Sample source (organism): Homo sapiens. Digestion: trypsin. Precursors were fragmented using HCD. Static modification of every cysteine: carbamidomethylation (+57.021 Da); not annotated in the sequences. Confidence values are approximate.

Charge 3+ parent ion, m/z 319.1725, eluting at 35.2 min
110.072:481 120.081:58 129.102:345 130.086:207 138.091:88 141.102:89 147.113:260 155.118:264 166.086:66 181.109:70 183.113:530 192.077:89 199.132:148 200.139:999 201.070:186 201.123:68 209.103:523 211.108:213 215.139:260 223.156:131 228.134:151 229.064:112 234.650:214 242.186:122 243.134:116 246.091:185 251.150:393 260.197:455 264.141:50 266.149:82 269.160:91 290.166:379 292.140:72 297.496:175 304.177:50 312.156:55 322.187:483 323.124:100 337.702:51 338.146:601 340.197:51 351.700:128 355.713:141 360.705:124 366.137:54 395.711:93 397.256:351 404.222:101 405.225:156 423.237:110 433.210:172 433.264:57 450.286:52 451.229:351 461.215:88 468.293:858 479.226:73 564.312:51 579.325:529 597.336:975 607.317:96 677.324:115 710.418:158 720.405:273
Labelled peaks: 147.113 -> y1+ | 260.197 -> y2+ | 397.256 -> y3+ | 199.132 -> y3++ | 468.293 -> y4+ | 234.650 -> y4++ | 597.336 -> y5+ | 710.418 -> y6+ | 355.713 -> y6++ | 246.091 -> b2+ | 129.102 -> y1-H2O+ | 130.086 -> y1-NH3+ | 242.186 -> y2-H2O+ | 579.325 -> y5-H2O+ | 290.166 -> y5-H2O++ | 404.222 -> y7-NH3++ | 229.064 -> b2-NH3+ | 322.187 -> int AHL | 338.146 -> int EAH | 451.229 -> int LEAH | 110.072 -> imm. H
Peptide: MNLEAHLK (0.99)
Molecular formula: C41H70N12O12S
Precursor error: -0.0 ppm
Bonds covered: 6 of 7
Source protein: E3 ubiquitin-protein ligase TRAF7 (TRAF7, Q6Q0C0)
Position in protein: 245-252